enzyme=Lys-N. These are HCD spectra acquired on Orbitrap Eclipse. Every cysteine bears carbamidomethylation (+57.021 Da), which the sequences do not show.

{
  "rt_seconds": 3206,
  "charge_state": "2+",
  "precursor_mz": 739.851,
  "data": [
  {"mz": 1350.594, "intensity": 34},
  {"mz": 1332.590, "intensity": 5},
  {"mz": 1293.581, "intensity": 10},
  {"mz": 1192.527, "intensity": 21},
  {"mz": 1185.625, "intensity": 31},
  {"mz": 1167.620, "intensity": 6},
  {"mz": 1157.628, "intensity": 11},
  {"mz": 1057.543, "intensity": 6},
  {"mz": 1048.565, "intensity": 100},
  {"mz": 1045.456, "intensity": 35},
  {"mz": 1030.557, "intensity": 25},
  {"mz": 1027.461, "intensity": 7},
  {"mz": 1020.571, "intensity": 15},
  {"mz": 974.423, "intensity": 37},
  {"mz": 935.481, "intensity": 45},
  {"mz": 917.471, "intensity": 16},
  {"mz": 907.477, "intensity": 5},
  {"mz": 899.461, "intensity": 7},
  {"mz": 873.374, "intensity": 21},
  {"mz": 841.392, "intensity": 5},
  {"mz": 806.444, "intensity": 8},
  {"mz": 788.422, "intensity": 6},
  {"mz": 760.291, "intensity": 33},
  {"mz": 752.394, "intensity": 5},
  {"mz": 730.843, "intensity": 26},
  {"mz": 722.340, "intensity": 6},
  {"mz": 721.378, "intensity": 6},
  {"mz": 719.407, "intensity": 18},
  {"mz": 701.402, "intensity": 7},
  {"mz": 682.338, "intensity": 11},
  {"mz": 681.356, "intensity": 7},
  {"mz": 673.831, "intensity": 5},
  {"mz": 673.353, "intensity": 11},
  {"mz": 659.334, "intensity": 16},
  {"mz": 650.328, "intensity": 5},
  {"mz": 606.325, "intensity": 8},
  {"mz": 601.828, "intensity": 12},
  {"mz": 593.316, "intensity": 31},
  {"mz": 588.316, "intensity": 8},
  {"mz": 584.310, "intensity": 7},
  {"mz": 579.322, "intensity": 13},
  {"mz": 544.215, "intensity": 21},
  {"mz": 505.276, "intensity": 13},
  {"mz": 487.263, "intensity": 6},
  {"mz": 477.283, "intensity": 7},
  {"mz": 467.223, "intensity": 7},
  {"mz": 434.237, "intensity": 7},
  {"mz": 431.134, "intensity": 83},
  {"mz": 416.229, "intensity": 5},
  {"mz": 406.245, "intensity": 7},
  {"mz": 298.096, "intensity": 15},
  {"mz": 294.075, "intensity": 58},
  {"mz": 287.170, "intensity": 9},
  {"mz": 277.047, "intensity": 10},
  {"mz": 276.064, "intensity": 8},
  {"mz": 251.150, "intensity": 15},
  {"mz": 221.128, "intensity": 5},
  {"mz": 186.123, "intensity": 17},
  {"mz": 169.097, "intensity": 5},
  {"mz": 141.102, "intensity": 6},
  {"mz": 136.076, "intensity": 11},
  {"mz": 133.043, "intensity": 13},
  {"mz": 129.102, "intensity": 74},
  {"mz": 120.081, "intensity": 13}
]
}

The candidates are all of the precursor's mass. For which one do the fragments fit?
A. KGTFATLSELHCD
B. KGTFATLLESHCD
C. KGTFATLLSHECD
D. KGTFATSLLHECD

Result: A, KGTFATLSELHCD. For the b and y ions, the match counts are 21 for A, 18 for B, 16 for C and 15 for D.

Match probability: 99%
Identified fragments: F immonium 120.081 | C(cam) immonium 133.043 | b(2)-NH3 169.097 | b(2) 186.123 | internal LH 251.150 | y(2)-H2O 276.064 | b(3) 287.170 | y(2) 294.075 | internal HC 298.096 | a(4) 406.245 | b(4)-H2O 416.229 | y(3) 431.134 | b(4) 434.237 | internal SELH 467.223 | a(5) 477.283 | b(5)-H2O 487.263 | b(5) 505.276 | y(4) 544.215 | b(11)-H2O++ 584.310 | b(6)-H2O 588.316 | b(11)++ 593.316 | b(6) 606.325 | b(7)-H2O 701.402 | b(7) 719.407 | p-H2O++ 730.843 | y(6) 760.291 | b(8)-H2O 788.422 | b(8) 806.444 | y(7) 873.374 | b(9)-H2O 917.471 | b(9) 935.481 | y(8) 974.423 | a(10) 1020.571 | b(10)-H2O 1030.557 | y(9) 1045.456 | b(10) 1048.565 | a(11) 1157.628 | b(11)-H2O 1167.620 | b(11) 1185.625 | y(10) 1192.527 | y(11) 1293.581 | y(12)-H2O 1332.590 | y(12) 1350.594